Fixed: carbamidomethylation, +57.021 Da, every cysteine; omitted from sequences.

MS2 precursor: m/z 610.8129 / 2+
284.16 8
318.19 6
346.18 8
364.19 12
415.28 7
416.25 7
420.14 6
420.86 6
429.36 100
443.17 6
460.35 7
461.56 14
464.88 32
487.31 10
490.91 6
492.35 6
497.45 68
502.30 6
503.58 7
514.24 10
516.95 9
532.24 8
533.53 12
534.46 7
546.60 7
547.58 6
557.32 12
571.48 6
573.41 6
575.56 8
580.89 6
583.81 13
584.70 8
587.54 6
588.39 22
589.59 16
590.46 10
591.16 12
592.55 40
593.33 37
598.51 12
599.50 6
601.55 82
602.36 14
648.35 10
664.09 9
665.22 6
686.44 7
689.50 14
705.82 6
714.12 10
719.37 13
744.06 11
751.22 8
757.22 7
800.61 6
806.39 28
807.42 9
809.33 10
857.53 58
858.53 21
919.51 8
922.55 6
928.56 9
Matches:
- EYAPATTAQLR [high, 99%]
Modifications: none | Molecular formula: C53H85N15O18 | Monoisotopic mass: 1219.6197 Da | Precursor error: -6.9 ppm | Share of listed intensity explained: 42% | Bonds covered: 6 of 10 | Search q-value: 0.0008 | Protein match: Histone deacetylase domain-containing protein (CHLRE_11g467751v5, A0A2K3D7W9) | Protein positions: 87-97 | Organism: Chlamydomonas reinhardtii | Neutral mass: 1219.611 Da
Fragment ions:
- b3-H2O, 346.18
- b3, 364.19
- y3, 416.25
- y8++, 429.36
- b4-H2O, 443.17
- y9++, 464.88
- y4, 487.31
- b5-H2O, 514.24
- b5, 532.24
- y5, 588.39
- precursor-H2O++, 601.55
- y6, 689.50
- y8, 857.53
- y8 isotope, 858.53
- y9, 928.56

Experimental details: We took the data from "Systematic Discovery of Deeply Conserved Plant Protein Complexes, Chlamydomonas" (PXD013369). Species of origin: Chlamydomonas reinhardtii. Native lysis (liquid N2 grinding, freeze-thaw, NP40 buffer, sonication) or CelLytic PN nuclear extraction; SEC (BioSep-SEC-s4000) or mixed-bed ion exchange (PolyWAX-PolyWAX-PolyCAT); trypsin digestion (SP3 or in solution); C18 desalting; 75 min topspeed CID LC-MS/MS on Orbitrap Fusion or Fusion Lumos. Sample details: run type: fraction series; strain: UTEX 2337 (cell wall-less); material: whole cells; extract: nuclear extract (CelLytic PN kit); method: size exclusion fractionation (BioSep-SEC-s4000), Orbitrap Fusion; fraction: 34. Proteins were subjected to digestion with trypsin. Fragment tolerance: 0.5 m/z.